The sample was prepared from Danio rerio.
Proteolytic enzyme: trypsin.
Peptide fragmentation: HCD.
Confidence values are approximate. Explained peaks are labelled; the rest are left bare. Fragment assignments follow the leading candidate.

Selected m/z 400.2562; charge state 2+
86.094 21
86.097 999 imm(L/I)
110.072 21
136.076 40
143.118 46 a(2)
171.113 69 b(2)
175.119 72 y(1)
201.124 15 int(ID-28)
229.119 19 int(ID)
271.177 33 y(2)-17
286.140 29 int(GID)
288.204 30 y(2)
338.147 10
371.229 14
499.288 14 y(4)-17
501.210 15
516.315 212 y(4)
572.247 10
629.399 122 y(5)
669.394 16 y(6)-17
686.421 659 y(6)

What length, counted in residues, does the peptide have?
Peptide length = 7 residues.

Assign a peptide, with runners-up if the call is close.
IGIDIIR
Estimated probability: 0.98
Lower-ranked matches: none in contention

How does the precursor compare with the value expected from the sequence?
Compared with the calculated m/z (400.2554), the error amounts to +1.9 ppm.

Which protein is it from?
60 kDa heat shock protein, mitochondrial (hspd1, Q803B0), residues 463 to 469.